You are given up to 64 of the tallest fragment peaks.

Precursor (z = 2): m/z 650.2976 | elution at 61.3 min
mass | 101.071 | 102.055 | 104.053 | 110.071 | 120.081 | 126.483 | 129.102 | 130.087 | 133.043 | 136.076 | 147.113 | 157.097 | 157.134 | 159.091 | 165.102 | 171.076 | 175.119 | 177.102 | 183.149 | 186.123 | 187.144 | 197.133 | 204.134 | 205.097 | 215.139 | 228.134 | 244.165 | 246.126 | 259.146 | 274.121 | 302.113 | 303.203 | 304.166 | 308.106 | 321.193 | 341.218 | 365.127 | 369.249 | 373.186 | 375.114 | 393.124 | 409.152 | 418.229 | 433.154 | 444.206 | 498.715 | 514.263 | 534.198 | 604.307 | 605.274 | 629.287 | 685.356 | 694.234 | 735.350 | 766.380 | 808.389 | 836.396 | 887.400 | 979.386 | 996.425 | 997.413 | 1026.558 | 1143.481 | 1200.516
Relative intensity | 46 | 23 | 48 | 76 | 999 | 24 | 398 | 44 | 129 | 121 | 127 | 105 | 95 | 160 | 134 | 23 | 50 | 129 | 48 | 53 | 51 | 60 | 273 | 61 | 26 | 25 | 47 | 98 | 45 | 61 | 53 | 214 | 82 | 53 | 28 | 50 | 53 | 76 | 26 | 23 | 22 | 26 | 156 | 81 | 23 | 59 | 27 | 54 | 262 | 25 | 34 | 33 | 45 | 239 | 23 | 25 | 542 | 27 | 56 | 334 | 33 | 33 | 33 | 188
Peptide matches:
1) VGFC[Carbamidomethyl]TMWDVGK 99%
Modified residues: carbamidomethylation on C4; Elemental formula: C58H86N14O16S2; Mass error: +1.4 ppm; Cleavages seen: 10 of 10; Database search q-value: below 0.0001; Protein's organism: Sordaria macrospora; Order taken from the database: none
Fragment annotation: y1 (147.113), y2 (204.134), y3 (303.203), y4 (418.229), y5 (604.307), y6 (735.350), y7 (836.396), y8 (996.425), y8 2+ (498.715), y10 (1200.516), b2 (157.097), b3 (304.166), y1-NH3 (130.087), y2-H2O (186.123), b8-H2O (979.386), a2 (129.102), internal GF-CO (177.102), internal GF (205.097), internal WD-CO (274.121), internal WD (302.113), internal FC[Carbamidomethyl] (308.106), internal GFC[Carbamidomethyl] (365.127), internal C[Carbamidomethyl]TM-H2O (375.114), internal C[Carbamidomethyl]TM (393.124), internal FC[Carbamidomethyl]T (409.152), internal MWD (433.154), internal TMWD (534.198), imm(M) (104.053), imm(F) (120.081), imm(C(cam)) (133.043), imm(W) (159.091)

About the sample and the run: The material is from Sordaria macrospora. Sample details: strain: R19027 (wild type); genotype: wild type; genome: PRJNA391581; material: mycelium; time: 7 days; medium: BMM liquid medium; method: trypsin digestion, pH 8. The digest was prepared with trypsin.